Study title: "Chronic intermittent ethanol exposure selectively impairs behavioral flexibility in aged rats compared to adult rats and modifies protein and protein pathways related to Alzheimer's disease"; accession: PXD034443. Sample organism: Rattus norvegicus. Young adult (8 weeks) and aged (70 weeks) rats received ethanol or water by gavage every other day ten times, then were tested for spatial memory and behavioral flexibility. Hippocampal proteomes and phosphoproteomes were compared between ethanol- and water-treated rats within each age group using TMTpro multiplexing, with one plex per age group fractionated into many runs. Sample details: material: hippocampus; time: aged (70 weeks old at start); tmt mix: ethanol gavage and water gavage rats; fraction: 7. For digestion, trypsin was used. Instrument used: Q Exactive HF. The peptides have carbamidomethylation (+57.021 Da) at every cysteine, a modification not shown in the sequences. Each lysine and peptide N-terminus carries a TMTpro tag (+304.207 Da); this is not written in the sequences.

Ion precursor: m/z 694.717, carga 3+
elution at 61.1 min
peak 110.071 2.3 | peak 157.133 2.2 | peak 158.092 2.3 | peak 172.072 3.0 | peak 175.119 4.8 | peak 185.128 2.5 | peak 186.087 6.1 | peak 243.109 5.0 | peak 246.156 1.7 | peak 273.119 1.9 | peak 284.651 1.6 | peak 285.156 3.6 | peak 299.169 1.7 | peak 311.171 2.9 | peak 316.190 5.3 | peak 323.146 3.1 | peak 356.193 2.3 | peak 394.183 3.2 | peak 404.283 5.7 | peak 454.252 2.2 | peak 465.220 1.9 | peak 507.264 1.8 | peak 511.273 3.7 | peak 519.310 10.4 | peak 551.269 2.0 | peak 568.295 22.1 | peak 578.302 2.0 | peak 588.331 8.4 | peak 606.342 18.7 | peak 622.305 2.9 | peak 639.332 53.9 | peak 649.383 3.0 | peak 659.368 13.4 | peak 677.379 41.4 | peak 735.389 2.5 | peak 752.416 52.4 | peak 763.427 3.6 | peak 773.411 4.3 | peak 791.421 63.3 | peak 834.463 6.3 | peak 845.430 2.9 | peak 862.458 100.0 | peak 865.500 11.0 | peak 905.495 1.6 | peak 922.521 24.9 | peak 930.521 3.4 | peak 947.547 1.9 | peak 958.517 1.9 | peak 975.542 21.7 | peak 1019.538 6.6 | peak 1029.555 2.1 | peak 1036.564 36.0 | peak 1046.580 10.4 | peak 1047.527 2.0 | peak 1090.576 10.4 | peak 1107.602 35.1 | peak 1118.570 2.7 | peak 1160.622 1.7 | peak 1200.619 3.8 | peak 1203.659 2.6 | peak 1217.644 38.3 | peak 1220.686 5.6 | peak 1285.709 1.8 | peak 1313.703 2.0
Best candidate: VDSANALANGLIAGGHAAR, 99%
Mods: only the fixed ones
Formula: C82[13C]7H149N27[15N]2O28
Bond coverage: 17 of 18
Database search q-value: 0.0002
From protein: Spectrin beta chain, non-erythrocytic 2 (Sptbn2, Q9QWN8)
Organism: Rattus norvegicus
Precursor neutral mass: 2081.129 Da
Order taken from the database: H16-A17
Interpreted peaks: H immonium at 110.071 | internal-AL-CO at 157.133 | y1-NH3 at 158.092 | internal-NG at 172.072 | y1 at 175.119 | internal-AL at 185.128 | internal-AN at 186.087 | internal-ANG at 243.109 | y2 at 246.156 | internal-SAN at 273.119 | y6^2 at 284.651 | internal-NGL at 285.156 | internal-NAL at 299.169 | internal-AGGH at 323.146 | internal-LANG at 356.193 | b1 at 404.283 | y4 at 454.252 | y5 at 511.273 | b2 at 519.310 | y6-NH3 at 551.269 | y6 at 568.295 | b3-H2O at 588.331 | b3 at 606.342 | y7-NH3 at 622.305 | y7 at 639.332 | a4 at 649.383 | b4-H2O at 659.368 | b4 at 677.379 | y8-NH3 at 735.389 | y8 at 752.416 | a5 at 763.427 | b5-H2O at 773.411 | b5 at 791.421 | a6 at 834.463 | b6-NH3 at 845.430 | b6 at 862.458 | y9 at 865.500 | y10-NH3 at 905.495 | y10 at 922.521 | a7 at 947.547 | b7-NH3 at 958.517 | b7 at 975.542 | y11-NH3 at 1019.538 | b8-NH3 at 1029.555 | y11 at 1036.564 | b8 at 1046.580 | y12-NH3 at 1090.576 | y12 at 1107.602 | b9 at 1160.622 | b10-NH3 at 1200.619 | y13-NH3 at 1203.659 | b10 at 1217.644 | y13 at 1220.686 | b11-NH3 at 1313.703